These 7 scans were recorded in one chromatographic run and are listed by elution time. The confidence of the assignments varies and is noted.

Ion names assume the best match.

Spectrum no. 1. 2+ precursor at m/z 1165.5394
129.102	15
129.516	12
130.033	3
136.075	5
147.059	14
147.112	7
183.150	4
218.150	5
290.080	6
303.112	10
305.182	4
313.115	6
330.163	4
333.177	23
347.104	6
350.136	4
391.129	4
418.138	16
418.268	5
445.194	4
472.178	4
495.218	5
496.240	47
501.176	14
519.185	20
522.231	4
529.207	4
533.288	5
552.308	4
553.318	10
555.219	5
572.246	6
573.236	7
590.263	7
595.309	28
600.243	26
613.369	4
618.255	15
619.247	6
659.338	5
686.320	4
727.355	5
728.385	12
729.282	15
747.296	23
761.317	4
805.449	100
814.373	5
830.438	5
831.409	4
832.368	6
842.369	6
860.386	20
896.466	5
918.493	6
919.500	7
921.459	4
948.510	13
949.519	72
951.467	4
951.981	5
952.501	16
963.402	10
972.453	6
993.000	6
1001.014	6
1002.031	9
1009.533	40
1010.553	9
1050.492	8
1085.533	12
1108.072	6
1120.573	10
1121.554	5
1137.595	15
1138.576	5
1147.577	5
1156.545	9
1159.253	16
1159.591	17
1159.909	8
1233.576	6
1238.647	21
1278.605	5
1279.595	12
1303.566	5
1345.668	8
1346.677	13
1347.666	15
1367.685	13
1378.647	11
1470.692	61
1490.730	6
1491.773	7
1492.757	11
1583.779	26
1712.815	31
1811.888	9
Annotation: 147.112 (y1 +K) | 333.177 (y3 +GE) | 496.240 (y4 +Y) | 595.309 (y5 +V) | 805.449 (y7 +PI) | 952.501 (y8 +F) | 1009.533 (y9 +G) | 1137.595 (y10 +Q) | 1238.647 (y11 +T) | 1367.685 (y12 +E) | 347.104 (b3 +GC[+71.0371]D) | 963.402 (b8) | 129.102 (y1-18) | 1120.573 (y10-17) | 529.207 (b5-18) | 1156.545 (prec-18^2) | 330.163 (internal TVE) | 350.136 (internal YGE) | 391.129 (internal C[+71.0371]DT) | 445.194 (internal DTVE) | 659.338 (internal PIVYGE) | 136.075 (Imm-Y)
Candidate: GC[+71.0371]DTVEIC[+71.0371]ETQGFPIVYGEK
Match confidence: 90%
Lower-ranked matches: none
Protein's organism: Cellulophaga lytica

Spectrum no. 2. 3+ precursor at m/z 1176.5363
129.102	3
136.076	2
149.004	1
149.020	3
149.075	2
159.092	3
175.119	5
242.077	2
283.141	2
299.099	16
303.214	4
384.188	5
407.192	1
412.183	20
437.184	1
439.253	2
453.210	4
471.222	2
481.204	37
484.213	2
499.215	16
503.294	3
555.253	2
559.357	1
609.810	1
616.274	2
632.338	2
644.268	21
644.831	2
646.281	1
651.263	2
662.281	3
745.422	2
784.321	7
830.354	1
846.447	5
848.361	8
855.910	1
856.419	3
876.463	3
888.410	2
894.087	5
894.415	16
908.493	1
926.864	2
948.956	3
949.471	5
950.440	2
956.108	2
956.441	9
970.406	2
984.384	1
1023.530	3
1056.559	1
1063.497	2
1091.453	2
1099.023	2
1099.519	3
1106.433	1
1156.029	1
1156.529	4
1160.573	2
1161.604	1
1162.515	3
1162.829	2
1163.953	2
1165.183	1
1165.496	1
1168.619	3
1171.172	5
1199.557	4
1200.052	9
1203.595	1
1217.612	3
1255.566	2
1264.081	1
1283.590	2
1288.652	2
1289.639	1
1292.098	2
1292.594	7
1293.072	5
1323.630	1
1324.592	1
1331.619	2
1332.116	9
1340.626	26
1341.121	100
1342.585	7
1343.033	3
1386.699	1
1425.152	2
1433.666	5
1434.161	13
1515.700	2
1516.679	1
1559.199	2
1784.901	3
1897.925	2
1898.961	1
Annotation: 175.119 (y1 +R) | 303.214 (y2 +K) | 503.294 (y4 +AE) | 632.338 (y5 +E) | 745.422 (y6 +L) | 876.463 (y7 +M) | 1023.530 (y8 +F) | 1160.573 (y9 +H) | 1217.612 (y10 +G) | 1288.652 (y11 +A) | 644.831 (y11^2) | 855.910 (y15^2) | 948.956 (y16^2 +W) | 1063.497 (y18^2 +ND) | 1099.023 (y19^2 +A) | 1156.029 (y20^2 +N) | 1199.557 (y21^2 +S) | 1292.098 (y23^2 +GQ) | 1340.626 (y24^2 +P) | 1433.666 (y25^2 +W) | 242.077 (b3 +SN(-17.03)G) | 299.099 (b4 +G) | 412.183 (b5 +L) | 499.215 (b6 +S) | 662.281 (b7 +Y) | 848.361 (b8 +W) | 1283.590 (y23-17^2) | 1331.619 (y24-18^2) | 1332.116 (y24-17^2) | 1425.152 (y25-17^2) | 481.204 (b6-18) | 644.268 (b7-18) | 830.354 (b8-18) | 384.188 (a5) | 471.222 (a6) | 283.141 (internal PGQ) | 437.184 (internal SYW) | 484.213 (internal PGQSN) | 555.253 (internal PGQSNA) | 136.076 (Imm-Y) | 159.092 (Imm-W) | 856.419 (y15^2+i) | 1099.519 (y19^2+i) | 1200.052 (y21^2+i) | 1434.161 (y25^2+i)
Candidate: SN(-17.03)GGLSYWPGQSNANDWGTTYAGHFMLEAEKR
Match confidence: 70%
Lower-ranked matches: none

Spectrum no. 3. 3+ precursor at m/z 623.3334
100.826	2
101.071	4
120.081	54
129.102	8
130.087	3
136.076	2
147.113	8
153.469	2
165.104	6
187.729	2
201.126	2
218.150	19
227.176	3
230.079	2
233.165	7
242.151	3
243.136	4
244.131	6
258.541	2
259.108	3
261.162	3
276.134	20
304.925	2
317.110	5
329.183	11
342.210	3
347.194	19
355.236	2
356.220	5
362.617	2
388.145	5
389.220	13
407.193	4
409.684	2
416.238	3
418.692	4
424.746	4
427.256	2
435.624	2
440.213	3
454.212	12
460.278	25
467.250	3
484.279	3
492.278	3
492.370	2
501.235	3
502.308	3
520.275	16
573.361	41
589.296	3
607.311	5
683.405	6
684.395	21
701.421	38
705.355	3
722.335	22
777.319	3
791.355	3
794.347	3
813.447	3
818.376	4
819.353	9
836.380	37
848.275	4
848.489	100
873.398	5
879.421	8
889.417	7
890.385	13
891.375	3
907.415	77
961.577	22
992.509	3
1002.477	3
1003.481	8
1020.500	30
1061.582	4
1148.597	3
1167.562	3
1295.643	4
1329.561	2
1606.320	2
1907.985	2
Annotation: 147.113 (y1 +K) | 218.150 (y2 +A) | 347.194 (y3 +E) | 460.278 (y4 +L) | 573.361 (y5 +L) | 701.421 (y6 +Q) | 848.489 (y7 +F) | 424.746 (y7^2) | 961.577 (y8 +L) | 244.131 (b2 +KD) | 407.193 (b3 +Y) | 520.275 (b4 +I) | 607.311 (b5 +S) | 722.335 (b6 +D) | 836.380 (b7 +N) | 418.692 (b7^2) | 907.415 (b8 +A) | 454.212 (b8^2) | 1020.500 (b9 +L) | 1167.562 (b10 +F) | 1295.643 (b11 +Q) | 129.102 (y1-18) | 130.087 (y1-17) | 201.126 (y2-17) | 329.183 (y3-18) | 683.405 (y6-18) | 684.395 (y6-17) | 342.210 (y6-18^2) | 416.238 (y7-17^2) | 589.296 (b5-18) | 818.376 (b7-18) | 819.353 (b7-17) | 409.684 (b7-18^2) | 889.417 (b8-18) | 890.385 (b8-17) | 1003.481 (b9-17) | 879.421 (a8) | 992.509 (a9) | 227.176 (internal LL) | 230.079 (internal DN) | 233.165 (internal LF-28) | 242.151 (internal QL) | 243.136 (internal LE) | 261.162 (internal LF) | 276.134 (internal FQ) | 317.110 (internal SDN) | 355.236 (internal QLL) | 356.220 (internal LLE) | 388.145 (internal SDNA) | 389.220 (internal LFQ) | 427.256 (internal LLEA) | 484.279 (internal QLLE) | 101.071 (Imm-Q) | 120.081 (Imm-F) | 136.076 (Imm-Y)
Candidate: KDYISDNALFQLLEAK
Match confidence: 99%
Lower-ranked matches: none
Precursor error: +3.0 ppm; Protein's organism: Cellulophaga lytica

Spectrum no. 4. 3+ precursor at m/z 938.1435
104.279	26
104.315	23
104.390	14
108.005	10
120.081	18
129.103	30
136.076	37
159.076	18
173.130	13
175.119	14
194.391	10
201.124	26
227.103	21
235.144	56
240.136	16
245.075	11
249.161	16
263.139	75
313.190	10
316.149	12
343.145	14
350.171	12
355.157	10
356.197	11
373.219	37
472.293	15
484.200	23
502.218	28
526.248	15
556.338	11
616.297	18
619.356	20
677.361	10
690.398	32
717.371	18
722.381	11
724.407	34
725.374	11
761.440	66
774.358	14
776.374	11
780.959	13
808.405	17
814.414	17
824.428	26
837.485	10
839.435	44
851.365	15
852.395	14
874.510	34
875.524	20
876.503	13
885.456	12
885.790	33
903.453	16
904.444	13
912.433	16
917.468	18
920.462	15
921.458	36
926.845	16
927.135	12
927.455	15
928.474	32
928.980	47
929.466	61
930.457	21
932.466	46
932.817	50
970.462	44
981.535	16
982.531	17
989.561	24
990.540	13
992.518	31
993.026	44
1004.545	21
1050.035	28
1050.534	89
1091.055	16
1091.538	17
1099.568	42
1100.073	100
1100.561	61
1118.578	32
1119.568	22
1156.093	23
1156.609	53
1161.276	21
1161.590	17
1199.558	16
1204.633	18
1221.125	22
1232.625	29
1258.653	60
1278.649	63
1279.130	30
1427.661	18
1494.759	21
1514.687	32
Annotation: 175.119 (y1 +R) | 373.219 (y3 +PT) | 472.293 (y4 +V) | 619.356 (y5 +F) | 690.398 (y6 +A) | 761.440 (y7 +A) | 874.510 (y8 +I) | 1118.578 (y10 +ED) | 1232.625 (y11 +N) | 917.468 (y17^2) | 981.535 (y18^2 +K) | 1050.035 (y19^2 +D(+21.98)) | 1099.568 (y20^2 +V) | 1156.093 (y21^2 +I) | 885.456 (y24^3 +VDE) | 159.076 (b2 +GT) | 502.218 (b5 +VDE) | 851.365 (b8 +IVD(+21.98)) | 717.371 (b14^2) | 912.433 (b17^2 +FNE) | 356.197 (y3-17) | 1100.561 (y10-18) | 1091.055 (y20-17^2) | 240.136 (b3-18) | 355.157 (b4-18) | 484.200 (b5-18) | 903.453 (b17-18^2) | 932.466 (prec-17^3) | 316.149 (internal TVD) | 350.171 (internal IVD(+21.98)) | 120.081 (Imm-F) | 885.790 (y24^3+i) | 1100.073 (y20^2+i)
Candidate: GTVDEIVDKGAIVNFNEDIAAFVPTR + a sodium ion in place of a proton (+21.982 Da) (site open)
Match confidence: 90%
Lower-ranked matches: none
Protein's organism: Cellulophaga lytica

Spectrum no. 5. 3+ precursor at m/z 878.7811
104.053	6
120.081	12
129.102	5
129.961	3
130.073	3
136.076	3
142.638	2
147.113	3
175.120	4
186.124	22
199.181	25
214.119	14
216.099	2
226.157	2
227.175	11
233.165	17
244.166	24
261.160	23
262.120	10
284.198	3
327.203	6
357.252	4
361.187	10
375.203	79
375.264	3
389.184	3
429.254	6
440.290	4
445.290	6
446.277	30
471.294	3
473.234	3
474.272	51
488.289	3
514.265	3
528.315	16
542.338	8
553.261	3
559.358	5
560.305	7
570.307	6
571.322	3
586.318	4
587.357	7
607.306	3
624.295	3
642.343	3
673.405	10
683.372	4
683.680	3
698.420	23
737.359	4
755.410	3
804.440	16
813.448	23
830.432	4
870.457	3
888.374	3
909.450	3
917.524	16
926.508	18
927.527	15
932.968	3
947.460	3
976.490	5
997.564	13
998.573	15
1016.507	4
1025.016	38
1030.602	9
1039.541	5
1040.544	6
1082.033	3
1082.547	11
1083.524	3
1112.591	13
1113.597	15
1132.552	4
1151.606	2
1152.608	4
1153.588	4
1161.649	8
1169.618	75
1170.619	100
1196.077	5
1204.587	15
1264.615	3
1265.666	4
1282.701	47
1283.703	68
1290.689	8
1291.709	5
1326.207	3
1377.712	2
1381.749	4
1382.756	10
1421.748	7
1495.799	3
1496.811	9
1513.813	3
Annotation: 175.120 (y1 +R) | 445.290 (y4 +AAK) | 560.305 (y5 +D) | 673.405 (y6 +L) | 804.440 (y7 +M) | 917.524 (y8 +L) | 1030.602 (y9 +L) | 1161.649 (y10 +M) | 1290.689 (y11 +E) | 1421.748 (y12 +M) | 932.968 (y16^2) | 976.490 (y17^2 +S) | 1025.016 (y18^2 +P) | 1082.033 (y19^2 +N) | 1132.552 (y20^2 +T) | 1204.587 (y22^2 +GS) | 227.175 (b2 +II) | 284.198 (b3 +G) | 586.318 (b6 +STN) | 683.372 (b7 +P) | 1016.507 (y18-17^2) | 1196.077 (y22-17^2) | 199.181 (a2) | 104.053 (Imm-M)
Candidate: IIGSTNPSSENLMEMLLMLDAAKR
Match confidence: 99%
Lower-ranked matches: none
Precursor error: -0.5 ppm; Protein's organism: Cellulophaga lytica

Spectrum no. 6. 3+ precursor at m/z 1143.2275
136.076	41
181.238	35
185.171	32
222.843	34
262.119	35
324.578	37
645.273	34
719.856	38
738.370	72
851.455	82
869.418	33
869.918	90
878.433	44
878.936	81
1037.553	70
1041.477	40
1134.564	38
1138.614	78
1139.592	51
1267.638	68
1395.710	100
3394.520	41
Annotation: 738.370 (y6) | 851.455 (y7 +L) | 1037.553 (y9 +SV) | 1138.614 (y10 +T) | 1267.638 (y11 +E) | 1395.710 (y12 +Q) | 869.918 (b15-18^2) | 262.119 (internal NF) | 136.076 (Imm-Y)
Candidate: ELHPTFLQNFN(+0.98)NTQAYLQETSVLAEDYIK
Match confidence: 15%
Lower-ranked matches: ELHPTFLQNFNN(+0.98)TQAYLQETSVLAEDYIK [15%]; ELHPTFLQN(+0.98)FNNTQAYLQETSVLAEDYIK [15%]; ELHPTFLQNFNNTQAYLQETSVLAEDYIK with an M+1 precursor [5%]

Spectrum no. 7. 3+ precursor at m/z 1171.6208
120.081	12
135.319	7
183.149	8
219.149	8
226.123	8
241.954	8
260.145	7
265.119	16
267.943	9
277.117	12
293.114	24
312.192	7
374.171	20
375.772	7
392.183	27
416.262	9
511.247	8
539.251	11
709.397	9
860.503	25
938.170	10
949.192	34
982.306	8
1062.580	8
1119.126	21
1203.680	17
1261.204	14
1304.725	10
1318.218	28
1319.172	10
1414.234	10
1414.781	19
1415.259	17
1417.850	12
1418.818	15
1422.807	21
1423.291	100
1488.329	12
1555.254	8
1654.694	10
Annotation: 416.262 (y3 +LQR) | 860.503 (y7) | 1203.680 (y10 +TNK) | 1304.725 (y11 +T) | 1062.580 (y18^2) | 1119.126 (y19^2 +I) | 1261.204 (y22^2 +NGL) | 1318.218 (y23^2 +N) | 1423.291 (y25^2 +PI) | 293.114 (b2 +EY) | 392.183 (b3 +V) | 539.251 (b4 +F) | 1414.781 (y25-17^2) | 374.171 (b3-18) | 265.119 (a2) | 277.117 (internal FE) | 120.081 (Imm-F)
Candidate: EYVFEPINNGLIN(+0.98)DTYLVLTTNKPAYILQR
Match confidence: 50%
Lower-ranked matches: EYVFEPINNGLINDTYLVLTTN(+0.98)KPAYILQR [5%]; EYVFEPINN(+0.98)GLINDTYLVLTTNKPAYILQR [5%]

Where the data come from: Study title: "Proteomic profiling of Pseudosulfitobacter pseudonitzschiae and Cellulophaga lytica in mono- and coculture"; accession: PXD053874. Organisms in this study: Cellulophaga lytica and Pseudosulfitobacter pseudonitzschiae. The study examines how coculture on agar affects the proteomes of the marine bacteria Pseudosulfitobacter pseudonitzschiae SW and Cellulophaga lytica PlyA2, which interact through microbial hitchhiking. Monocultures of each strain and cocultures were grown on rich marine agar, with four biological replicate plates per condition, and analysed by label-free shotgun proteomics. For digestion, trypsin was used. Acquired on Orbitrap Exploris 480 with HCD.